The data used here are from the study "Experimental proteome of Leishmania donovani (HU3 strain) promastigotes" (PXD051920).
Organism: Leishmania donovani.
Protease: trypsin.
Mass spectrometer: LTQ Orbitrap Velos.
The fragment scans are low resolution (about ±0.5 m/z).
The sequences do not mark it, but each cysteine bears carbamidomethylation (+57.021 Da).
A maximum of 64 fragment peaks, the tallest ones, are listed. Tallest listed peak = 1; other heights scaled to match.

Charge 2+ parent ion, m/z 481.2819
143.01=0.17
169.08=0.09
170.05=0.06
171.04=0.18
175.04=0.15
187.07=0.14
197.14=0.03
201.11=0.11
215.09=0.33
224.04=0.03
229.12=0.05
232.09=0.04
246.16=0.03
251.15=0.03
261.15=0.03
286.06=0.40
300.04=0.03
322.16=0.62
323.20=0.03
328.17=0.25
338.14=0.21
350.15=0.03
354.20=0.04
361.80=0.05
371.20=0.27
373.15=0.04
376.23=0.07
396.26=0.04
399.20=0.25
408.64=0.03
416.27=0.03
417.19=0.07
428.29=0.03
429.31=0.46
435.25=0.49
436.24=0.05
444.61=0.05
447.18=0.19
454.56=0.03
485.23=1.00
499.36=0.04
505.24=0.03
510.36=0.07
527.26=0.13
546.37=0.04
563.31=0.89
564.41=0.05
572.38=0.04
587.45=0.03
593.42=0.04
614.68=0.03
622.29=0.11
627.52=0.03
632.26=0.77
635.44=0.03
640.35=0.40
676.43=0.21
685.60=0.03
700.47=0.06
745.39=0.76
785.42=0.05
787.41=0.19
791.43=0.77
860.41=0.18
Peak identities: 143.01 is a2, 171.04 is b2, 175.04 is y1, 286.06 is b3, 322.16 is y2, 371.20 is a4, 396.26 is y6^2, 399.20 is b4, 417.19 is y3-18, 435.25 is y3, 436.24 is y3+i, 527.26 is b5, 546.37 is y4-17, 563.31 is y4, 564.41 is y4+i, 622.29 is b6-18, 640.35 is b6, 676.43 is y5, 787.41 is b7, 791.43 is y6
Top candidate: GLDIQLFR, probability 99%
Intensity explained: 49%
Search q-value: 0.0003
Order not shown by the fragments: G1-L2